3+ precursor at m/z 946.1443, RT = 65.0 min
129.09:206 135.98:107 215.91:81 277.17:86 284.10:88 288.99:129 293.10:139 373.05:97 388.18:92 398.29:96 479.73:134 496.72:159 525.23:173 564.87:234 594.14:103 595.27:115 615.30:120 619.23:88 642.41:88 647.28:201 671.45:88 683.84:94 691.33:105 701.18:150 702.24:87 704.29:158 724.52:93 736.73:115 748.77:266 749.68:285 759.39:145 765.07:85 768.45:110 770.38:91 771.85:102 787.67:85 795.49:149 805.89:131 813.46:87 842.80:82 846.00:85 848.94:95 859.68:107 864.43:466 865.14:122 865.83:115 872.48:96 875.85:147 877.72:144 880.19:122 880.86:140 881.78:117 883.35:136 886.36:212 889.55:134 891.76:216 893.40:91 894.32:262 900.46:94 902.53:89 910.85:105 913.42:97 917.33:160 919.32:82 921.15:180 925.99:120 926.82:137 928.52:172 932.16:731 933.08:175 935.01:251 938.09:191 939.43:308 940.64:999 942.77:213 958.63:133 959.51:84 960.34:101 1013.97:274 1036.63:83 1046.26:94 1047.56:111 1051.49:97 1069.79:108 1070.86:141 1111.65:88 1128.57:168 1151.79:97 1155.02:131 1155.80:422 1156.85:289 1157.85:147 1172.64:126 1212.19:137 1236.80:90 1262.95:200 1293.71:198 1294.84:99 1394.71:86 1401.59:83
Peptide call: [Carbamyl]-LRPDQAAYIGVSQTGPFKPEHYRY (leaning)
Fragment annotation:
- 129.09: a1
- 135.98: Imm-Y
- 398.29: b7++
- 479.73: b8++
- 525.23: b4
- 724.52: b6
- 795.49: b7
- 864.43: y6
- 883.35: y15++
- 958.63: b8
- 959.51: b8 isotope
- 1128.57: b10
- 1236.80: y9
- 1262.95: y22++
- 1293.71: y10
- 1294.84: y10 isotope
- 1394.71: y11

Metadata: Taxon: Methylorubrum extorquens PA1. Conditions of this sample: strain: PA1; material: bacterial cells. Enzymatic digestion was performed using trypsin. These are HCD spectra acquired on Orbitrap Fusion. Expect fragment mass errors of up to 0.5 m/z.